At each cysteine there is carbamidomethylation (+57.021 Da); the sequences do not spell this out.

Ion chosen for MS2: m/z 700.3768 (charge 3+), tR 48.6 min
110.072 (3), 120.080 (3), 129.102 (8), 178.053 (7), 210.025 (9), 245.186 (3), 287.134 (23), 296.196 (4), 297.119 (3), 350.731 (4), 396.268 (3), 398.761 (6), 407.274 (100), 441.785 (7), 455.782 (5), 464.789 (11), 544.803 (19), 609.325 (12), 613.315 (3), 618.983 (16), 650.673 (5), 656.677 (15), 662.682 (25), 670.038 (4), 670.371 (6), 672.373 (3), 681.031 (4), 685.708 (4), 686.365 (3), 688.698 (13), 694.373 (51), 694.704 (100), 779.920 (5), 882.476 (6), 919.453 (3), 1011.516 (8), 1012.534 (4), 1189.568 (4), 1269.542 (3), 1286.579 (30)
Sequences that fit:
* QGQARLVEECN[Deamidated]GRRAKLL | good
Modified residues: deamidation on N11
Elemental formula: C86H151N31O28S
Theoretical neutral mass: 2098.1066 Da
Share of listed intensity explained: 66%
Bond coverage: 6 of 17
Protein's organism: Homo sapiens
Residues the ladder does not order: Q1-R5, L6-E8, G12-K16
What each peak is:
- 245.186: y2
- 407.274: y7++
- 464.789: y8++
- 544.803: y9++
- 609.325: y10++
- 779.920: y13++
- 882.476: b8
- 1011.516: b9
- 1286.579: b11
- 398.761: y7-NH3++
- 297.119: b3-NH3
- 1269.542: b11-NH3
- 919.453: b16-NH3++
- 694.373: parent-H2O+++
- 694.704: parent-NH3+++

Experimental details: The biological material was derived from Homo sapiens. Sample details: material: prefrontal cortex, sarkosyl-insoluble filament extract; clinical group: FTLD-TDP type C; extract: sarkosyl-insoluble, chymotrypsin digest; fraction: 3. Enzyme: chymotrypsin. MS2 spectra: HCD, acquired on Q Exactive Plus.